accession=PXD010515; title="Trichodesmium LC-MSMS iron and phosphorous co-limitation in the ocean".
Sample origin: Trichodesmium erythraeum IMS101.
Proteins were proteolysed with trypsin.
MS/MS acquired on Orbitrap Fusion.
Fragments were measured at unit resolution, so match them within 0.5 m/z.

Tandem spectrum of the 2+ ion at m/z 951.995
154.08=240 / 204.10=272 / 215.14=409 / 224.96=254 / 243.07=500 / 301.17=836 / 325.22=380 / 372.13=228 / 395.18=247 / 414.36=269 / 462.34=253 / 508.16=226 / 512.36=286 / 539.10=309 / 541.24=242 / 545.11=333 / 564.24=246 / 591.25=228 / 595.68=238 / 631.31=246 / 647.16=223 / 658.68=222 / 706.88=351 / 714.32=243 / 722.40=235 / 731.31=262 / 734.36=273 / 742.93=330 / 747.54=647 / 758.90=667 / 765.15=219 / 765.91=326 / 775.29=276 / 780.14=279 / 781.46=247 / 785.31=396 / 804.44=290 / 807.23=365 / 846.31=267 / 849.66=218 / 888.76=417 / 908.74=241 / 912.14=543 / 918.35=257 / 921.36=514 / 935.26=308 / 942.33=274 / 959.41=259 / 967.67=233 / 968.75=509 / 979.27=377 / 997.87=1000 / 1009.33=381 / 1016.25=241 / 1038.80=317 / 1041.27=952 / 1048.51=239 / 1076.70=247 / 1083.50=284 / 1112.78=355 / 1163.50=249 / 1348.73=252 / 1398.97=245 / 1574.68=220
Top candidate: ELIAQANLESYQEIPGK
Conf.: 0.90
Elemental formula: C84H135N21O29
Calculated monoisotopic mass: 1901.9735 Da
Backbone bonds with an ion: 7 of 16
Organism: Trichodesmium erythraeum
Matched peaks: y2 at 204.10, a2 at 215.14, b2-H2O at 224.96, b2 at 243.07, y3 at 301.17, y4 at 414.36, b7-H2O at 722.40, y8 at 921.36, y10 at 1163.50, y12 at 1348.73